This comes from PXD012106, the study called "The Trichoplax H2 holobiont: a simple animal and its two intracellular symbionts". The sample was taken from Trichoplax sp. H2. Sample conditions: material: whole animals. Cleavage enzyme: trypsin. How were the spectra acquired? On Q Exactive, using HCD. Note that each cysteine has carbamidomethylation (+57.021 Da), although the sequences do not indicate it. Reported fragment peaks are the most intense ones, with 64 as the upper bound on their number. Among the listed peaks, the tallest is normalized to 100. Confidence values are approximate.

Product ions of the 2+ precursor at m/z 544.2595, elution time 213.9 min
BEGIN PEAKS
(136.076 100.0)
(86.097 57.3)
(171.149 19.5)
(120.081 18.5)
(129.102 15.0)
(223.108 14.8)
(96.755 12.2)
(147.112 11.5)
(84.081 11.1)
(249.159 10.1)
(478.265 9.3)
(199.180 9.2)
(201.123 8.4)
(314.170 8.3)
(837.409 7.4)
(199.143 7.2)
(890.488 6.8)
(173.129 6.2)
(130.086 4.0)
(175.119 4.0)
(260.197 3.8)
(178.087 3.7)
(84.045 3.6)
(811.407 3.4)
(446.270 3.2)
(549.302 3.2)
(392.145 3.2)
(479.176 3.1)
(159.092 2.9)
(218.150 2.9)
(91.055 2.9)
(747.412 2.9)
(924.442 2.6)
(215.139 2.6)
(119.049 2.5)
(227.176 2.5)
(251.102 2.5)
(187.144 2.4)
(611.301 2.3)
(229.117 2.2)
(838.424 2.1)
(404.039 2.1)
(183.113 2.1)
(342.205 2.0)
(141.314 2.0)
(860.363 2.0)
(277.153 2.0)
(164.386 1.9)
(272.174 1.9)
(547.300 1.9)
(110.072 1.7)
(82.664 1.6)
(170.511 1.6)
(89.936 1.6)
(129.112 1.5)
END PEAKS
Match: YSDFEWLK
P(correct): 98%
Monoisotopic mass: 1086.5022 Da; Precursor mass error: +2.1 ppm; Explained intensity: 62%; Bond coverage: 5 of 7; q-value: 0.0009; Source protein: Sorting nexin-3 (TRIADDRAFT_38343, B3S9L6); Residues: 75-82
Fragment matches: [(147.112, "y1"), (260.197, "y2"), (446.270, "y3"), (837.409, "y6"), (924.442, "y7"), (251.102, "b2"), (129.102, "y1-H2O"), (130.086, "y1-NH3"), (223.108, "a2"), (392.145, "internal DFE"), (479.176, "internal SDFE"), (84.045, "imm. E-H2O"), (84.081, "imm. K-NH3"), (86.097, "imm. L/I"), (120.081, "imm. F"), (136.076, "imm. Y"), (159.092, "imm. W")]